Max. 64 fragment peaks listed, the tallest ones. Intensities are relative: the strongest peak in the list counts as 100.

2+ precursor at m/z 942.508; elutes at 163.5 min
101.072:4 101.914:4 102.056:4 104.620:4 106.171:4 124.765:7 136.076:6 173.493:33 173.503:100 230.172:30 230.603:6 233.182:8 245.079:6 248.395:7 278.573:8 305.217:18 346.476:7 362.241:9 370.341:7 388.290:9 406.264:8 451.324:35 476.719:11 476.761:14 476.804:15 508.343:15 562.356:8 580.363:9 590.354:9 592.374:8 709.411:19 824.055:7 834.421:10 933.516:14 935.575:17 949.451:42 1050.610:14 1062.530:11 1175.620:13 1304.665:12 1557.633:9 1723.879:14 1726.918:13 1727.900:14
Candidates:
#1 (+304.21)-GIDEDDLLEEK(+304.21), 0.99
Modified residues: a TMTpro tag on the N-terminus and a TMTpro tag on K11 | Calculated mass: 1883.0021 Da | Matched intensity: 39% | Backbone bonds with an ion: 8 of 10 | Protein's organism: Mus musculus | Neutral mass: 1883.001 Da | Order not shown by the fragments: I2-D3, E4-D5
Fragment ions:
101.072 4 ?
101.914 4 ?
102.056 4 Imm-E
104.620 4 ?
106.171 4 ?
124.765 7 ?
136.076 6 ?
173.493 33 ?
173.503 100 ?
230.172 30 ?
230.603 6 ?
233.182 8 ?
245.079 6 ?
248.395 7 ?
278.573 8 ?
305.217 18 cleaved tag
346.476 7 ?
362.241 9 b1
370.341 7 ?
388.290 9 ?
406.264 8 ?
451.324 35 y1
476.719 11 ?
476.761 14 ?
476.804 15 ?
508.343 15 ?
562.356 8 a3
580.363 9 y2
590.354 9 b3
592.374 8 ?
709.411 19 y3
824.055 7 ?
834.421 10 b5
933.516 14 prec-H2O++
935.575 17 y5
949.451 42 b6
1050.610 14 y6
1062.530 11 b7
1175.620 13 b8
1304.665 12 b9
1557.633 9 ?
1723.879 14 ?
1726.918 13 ?
1727.900 14 ?

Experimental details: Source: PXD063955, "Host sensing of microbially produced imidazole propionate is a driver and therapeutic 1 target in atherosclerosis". Sampled organism(s): Mus musculus. For digestion, trypsin was used. Tandem mass spectra were obtained on Orbitrap Fusion by means of HCD fragmentation.